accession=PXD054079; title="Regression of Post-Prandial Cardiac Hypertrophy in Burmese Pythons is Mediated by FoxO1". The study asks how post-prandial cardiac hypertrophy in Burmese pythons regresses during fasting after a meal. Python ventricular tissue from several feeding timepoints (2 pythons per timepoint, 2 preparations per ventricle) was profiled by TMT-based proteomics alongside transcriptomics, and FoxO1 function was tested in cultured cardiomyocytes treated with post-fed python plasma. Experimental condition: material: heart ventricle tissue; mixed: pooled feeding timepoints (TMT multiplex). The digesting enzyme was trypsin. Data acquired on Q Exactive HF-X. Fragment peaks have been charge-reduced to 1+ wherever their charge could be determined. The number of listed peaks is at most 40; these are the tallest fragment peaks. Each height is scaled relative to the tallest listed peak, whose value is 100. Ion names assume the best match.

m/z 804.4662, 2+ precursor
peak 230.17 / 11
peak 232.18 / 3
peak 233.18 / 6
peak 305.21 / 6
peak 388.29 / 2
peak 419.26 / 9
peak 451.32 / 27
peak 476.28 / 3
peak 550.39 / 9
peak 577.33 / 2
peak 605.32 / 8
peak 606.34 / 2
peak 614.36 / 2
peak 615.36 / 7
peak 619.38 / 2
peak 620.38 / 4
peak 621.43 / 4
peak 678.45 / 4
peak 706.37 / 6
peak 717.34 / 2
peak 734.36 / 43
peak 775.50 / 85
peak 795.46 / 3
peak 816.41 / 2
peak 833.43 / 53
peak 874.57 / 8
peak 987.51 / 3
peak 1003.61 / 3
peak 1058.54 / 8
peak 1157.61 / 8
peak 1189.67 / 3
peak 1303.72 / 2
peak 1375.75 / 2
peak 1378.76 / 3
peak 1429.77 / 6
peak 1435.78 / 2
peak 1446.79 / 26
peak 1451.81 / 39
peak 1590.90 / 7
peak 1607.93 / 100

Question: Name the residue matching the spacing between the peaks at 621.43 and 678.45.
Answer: They sit 57.02 apart, and that matches glycine (G) (residue mass 57.02).

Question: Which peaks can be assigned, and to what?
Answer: 451.32 -> y1+ +K(tmtpro), 550.39 -> y2+ +V, 621.43 -> y3+ +A, 678.45 -> y4+ +G, 775.50 -> y5+ +P, 874.57 -> y6+ +V, 1003.61 -> y7+ +E, 1189.67 -> y9+ +GE, 419.26 -> b1+ +(tmtpro)-N, 476.28 -> b2+ +G, 605.32 -> b3+ +E, 734.36 -> b4+ +E, 833.43 -> b5+ +V, 987.51 -> b7+ +PG, 1058.54 -> b8+ +A, 1157.61 -> b9+ +V, 717.34 -> b4-NH3+, 816.41 -> b5-NH3+, 577.33 -> a3+, 706.37 -> a4+, 795.46 -> p-H2O++, 1607.93 -> p+, 305.21 -> intact tag

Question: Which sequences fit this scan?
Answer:
1. (tmtpro)-NGEEVPGAVK(tmtpro) 0.99

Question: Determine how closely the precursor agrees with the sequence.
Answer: The deviation from the calculated m/z of 804.4661 is +0.2 ppm.

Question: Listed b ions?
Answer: b1, b2, b3, b4, b5, b7, b8 and b9.